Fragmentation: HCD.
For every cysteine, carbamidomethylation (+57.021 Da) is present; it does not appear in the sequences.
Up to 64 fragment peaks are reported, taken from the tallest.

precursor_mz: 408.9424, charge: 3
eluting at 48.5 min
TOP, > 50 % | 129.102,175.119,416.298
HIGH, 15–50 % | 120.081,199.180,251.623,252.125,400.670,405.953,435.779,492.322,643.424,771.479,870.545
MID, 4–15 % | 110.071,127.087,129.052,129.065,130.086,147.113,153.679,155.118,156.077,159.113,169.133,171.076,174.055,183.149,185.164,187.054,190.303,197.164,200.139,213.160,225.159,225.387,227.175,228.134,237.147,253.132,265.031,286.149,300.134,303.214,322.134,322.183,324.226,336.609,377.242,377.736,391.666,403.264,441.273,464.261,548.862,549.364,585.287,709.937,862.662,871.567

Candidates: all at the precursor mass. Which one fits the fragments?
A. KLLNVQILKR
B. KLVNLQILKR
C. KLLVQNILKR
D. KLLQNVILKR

Answer: C
The b and y ions that match come to 7 for A, 5 for B, 9 for C and 7 for D.

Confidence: 99%
Assigned peaks:
ion	m/z
y1	175.12
y2	303.21
y3	416.30
y5	643.42
y6	771.48
y7	870.55
y7^2	435.78
y8^2	492.32
y9^2	548.86
y3-17^2	200.14
y6-17^2	377.74
b2-17	225.16
b3-18^2	169.13
parent-17^3	403.26
y9^2 isotope	549.36